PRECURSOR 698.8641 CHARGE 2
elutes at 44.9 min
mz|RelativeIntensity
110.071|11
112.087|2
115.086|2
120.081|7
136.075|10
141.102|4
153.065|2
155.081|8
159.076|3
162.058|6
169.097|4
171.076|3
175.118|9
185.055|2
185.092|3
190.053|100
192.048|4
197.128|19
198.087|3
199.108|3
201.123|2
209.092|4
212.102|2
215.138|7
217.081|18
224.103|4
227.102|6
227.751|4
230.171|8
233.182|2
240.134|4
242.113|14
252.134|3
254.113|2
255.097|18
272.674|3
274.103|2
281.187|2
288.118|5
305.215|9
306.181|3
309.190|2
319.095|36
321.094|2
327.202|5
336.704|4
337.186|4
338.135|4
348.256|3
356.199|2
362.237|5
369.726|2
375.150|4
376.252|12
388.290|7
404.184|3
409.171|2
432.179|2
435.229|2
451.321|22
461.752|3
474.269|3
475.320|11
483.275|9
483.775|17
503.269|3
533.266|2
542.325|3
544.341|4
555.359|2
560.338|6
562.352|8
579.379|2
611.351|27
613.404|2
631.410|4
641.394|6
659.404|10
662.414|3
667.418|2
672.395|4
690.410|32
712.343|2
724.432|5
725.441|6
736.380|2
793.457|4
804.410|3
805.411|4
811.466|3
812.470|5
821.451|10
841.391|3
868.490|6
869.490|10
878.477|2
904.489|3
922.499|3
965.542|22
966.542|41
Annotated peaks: 190.05 [b1+] | 319.10 [b2+] | 611.35 [y2+] | 451.32 [y1+] | 965.54 [y6+] | 255.10 [b2-CH4SO+] | 242.11 [int PGS] | 483.28 [y6++] | 305.22 [whole tag] | 868.49 [y5+] | 162.06 [a1+] | 724.43 [y3+] | 793.46 [y4-H2O+] | 224.10 [int PGS-H2O] | 811.47 [y4+] | 404.18 [a3+] | 474.27 [y6-H2O++] | 432.18 [b3+]
Interpretation: [Acetyl]-M[Oxidation]EIPGSLC[Carbamidomethyl]K[TMTpro] (high)
Modified residues: acetylation on the N-terminus, oxidation on M1, carbamidomethylation on C8 and a TMTpro tag on K9
Molecular formula: C53[13C]7H102N12[15N]2O19S2
Monoisotopic mass: 1395.7063 Da
Mass error: +5.3 ppm
Bond coverage: 8 of 8
Observed mass: 1395.714 Da
Residues whose order the peaks leave open: none

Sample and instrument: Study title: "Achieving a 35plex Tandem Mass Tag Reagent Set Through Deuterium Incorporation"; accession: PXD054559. This sample is of Homo sapiens origin. Experimental condition: material: cells. Enzyme used for proteolysis: trypsin. Fragmentation used: HCD.